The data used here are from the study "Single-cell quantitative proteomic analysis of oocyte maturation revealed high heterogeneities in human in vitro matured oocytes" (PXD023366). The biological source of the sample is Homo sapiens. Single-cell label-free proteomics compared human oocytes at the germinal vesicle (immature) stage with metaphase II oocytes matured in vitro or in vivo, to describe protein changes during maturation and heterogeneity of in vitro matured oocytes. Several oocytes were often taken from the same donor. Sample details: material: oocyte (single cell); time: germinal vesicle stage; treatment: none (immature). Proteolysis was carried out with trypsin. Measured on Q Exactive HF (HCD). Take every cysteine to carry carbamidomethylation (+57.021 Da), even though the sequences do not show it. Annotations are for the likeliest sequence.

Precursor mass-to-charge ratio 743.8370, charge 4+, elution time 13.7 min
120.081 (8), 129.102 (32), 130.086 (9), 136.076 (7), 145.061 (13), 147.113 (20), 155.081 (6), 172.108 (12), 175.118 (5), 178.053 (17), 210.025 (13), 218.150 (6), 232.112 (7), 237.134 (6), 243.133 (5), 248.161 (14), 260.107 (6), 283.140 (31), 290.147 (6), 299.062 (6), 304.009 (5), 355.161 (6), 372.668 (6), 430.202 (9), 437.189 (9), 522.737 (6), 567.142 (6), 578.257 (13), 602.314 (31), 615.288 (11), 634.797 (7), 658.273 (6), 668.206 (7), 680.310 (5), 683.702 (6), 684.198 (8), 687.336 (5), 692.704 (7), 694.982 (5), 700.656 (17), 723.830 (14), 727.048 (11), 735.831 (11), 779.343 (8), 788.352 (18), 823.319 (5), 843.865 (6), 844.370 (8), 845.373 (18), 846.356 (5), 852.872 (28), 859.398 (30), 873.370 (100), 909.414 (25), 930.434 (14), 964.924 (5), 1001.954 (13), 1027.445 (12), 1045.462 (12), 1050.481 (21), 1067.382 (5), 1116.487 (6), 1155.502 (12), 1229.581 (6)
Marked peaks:
y1 +K	147.113
y2 +T	248.161
y5 +PQE	602.314
y7 +PC	859.398
y7++	430.202
y8 +A	930.434
y9 +D	1045.462
y12++ +GEK	680.310
y13++ +S	723.830
y14++ +E	788.352
y15++ +E	852.872
y16++ +L	909.414
y18++ +GQ	1001.954
y19++ +P	1050.481
y19+++	700.656
b2 +SG	145.061
b6	615.288
b7++ +E	372.668
b8 +E	873.370
b8++	437.189
b10 +PG	1027.445
b11 +Q	1155.502
b11++	578.257
b12++ +L	634.797
y1-H2O	129.102
y1-NH3	130.086
y14-H2O++	779.343
y15-H2O++	843.865
y17-NH3++	964.924
a8	845.373
internal-PG	155.081
internal-LE	243.133
internal-PGQ	283.140
internal-PQE	355.161
y15-H2O++ isotope	844.370
Sequence: SGADRQEEPGQLEESGEKDAPCPQETK
Match confidence: 99%
Chemical formula: C119H190N36O51S; Theoretical neutral mass: 2971.3101 Da; Backbone bonds with an ion: 17 of 26; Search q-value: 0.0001; From protein: Protein ZAR1-like (ZAR1L, A6NP61); Organism: Homo sapiens; Observed mass: 2971.319 Da